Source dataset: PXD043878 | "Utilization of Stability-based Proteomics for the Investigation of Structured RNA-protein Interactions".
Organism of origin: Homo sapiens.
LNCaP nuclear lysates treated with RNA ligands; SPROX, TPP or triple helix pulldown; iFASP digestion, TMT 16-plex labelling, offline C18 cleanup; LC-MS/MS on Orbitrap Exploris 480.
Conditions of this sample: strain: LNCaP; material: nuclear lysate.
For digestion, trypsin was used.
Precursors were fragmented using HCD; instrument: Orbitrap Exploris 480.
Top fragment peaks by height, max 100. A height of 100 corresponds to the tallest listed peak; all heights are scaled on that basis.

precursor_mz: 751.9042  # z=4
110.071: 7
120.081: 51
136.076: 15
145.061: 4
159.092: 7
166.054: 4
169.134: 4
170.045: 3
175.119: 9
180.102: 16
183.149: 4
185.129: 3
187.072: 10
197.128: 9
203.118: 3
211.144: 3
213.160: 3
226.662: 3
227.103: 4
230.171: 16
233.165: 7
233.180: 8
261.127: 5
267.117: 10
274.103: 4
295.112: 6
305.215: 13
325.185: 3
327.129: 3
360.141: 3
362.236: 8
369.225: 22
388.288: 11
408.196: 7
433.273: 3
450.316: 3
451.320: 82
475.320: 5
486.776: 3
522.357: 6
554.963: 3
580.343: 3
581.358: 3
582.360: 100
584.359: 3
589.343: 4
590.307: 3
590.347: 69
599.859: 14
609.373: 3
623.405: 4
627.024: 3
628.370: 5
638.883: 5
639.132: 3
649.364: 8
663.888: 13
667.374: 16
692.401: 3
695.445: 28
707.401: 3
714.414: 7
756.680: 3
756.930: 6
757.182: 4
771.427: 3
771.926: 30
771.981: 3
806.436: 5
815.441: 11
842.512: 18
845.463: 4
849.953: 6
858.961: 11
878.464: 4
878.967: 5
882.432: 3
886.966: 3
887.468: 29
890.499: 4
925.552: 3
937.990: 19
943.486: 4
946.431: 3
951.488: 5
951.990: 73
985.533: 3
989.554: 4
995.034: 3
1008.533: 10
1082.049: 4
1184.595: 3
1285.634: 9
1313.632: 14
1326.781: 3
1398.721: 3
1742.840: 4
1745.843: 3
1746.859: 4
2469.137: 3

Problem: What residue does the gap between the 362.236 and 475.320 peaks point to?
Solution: Gap: 113.084 | Match: leucine or isoleucine (L/I) | Residue mass: 113.084

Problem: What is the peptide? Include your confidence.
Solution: [TMTpro]-GLDPERIIGATDSSGELM[Oxidation]FLMK[TMTpro] (very high)

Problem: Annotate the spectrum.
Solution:
* 120.081 = imm. F
* 145.061 = int(SG)
* 187.072 = int(GE)
* 227.103 = int(PE)
* 261.127 = int(LM[Oxidation])
* 267.117 = int(M[Oxidation]F-CO)
* 274.103 = int(SGE)
* 295.112 = int(M[Oxidation]F)
* 305.215 = whole tag
* 362.236 = b1
* 408.196 = int(LM[Oxidation]F)
* 451.320 = y1
* 475.320 = b2
* 486.776 = b6²⁺
* 582.360 = y2
* 590.347 = b3
* 599.859 = b8²⁺
* 609.373 = int(PERII)
* 628.370 = b9²⁺
* 663.888 = b10²⁺
* 695.445 = y3
* 714.414 = b11²⁺
* 771.926 = b12²⁺
* 806.436 = b13-H2O²⁺
* 815.441 = b13²⁺
* 842.512 = y4
* 849.953 = b14-H2O²⁺
* 858.961 = b14²⁺
* 878.464 = b15-H2O²⁺
* 878.967 = b15-H2O²⁺ isotope
* 887.468 = b15²⁺
* 925.552 = y5-CH4SO
* 951.488 = y15-H2O²⁺
* 951.990 = b16²⁺
* 989.554 = y5
* 1008.533 = b17²⁺
* 1082.049 = b18²⁺
* 1326.781 = b10

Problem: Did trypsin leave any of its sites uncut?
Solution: Number missed: 1, directly after R6.

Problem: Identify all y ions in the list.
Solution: y1, y2, y3, y4 and y5.

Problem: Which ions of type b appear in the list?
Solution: b1, b2, b3, b6, b8, b9, b10, b11, b12, b13, b14, b15, b16, b17 and b18.

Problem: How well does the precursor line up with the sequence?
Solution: Error in ppm: -1.0 (calculated m/z 751.9049).